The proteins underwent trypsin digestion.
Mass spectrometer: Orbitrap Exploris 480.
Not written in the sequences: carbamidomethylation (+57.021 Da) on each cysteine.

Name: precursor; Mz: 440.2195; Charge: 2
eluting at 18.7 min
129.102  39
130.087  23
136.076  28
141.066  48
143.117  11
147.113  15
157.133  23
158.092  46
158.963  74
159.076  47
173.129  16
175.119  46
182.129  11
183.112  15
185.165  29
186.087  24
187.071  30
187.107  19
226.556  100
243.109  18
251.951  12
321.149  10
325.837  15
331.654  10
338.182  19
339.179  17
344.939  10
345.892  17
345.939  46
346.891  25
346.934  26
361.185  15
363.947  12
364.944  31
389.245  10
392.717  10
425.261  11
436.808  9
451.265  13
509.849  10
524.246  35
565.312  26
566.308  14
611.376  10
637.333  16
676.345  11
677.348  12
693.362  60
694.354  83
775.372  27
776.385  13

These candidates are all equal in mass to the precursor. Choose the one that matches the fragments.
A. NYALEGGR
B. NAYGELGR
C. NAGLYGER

Option: C; peptide: NAGLYGER. The b and y ion matches total 1 for A, 3 for B and 7 for C.

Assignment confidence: very high, 99%
Peak assignments: 136.076 [immonium Y], 158.092 [a2], 175.119 [y1], 186.087 [b2], 243.109 [b3], 338.182 [b4-H2O], 361.185 [y3], 524.246 [y4], 637.333 [y5], 676.345 [y6-H2O], 694.354 [y6]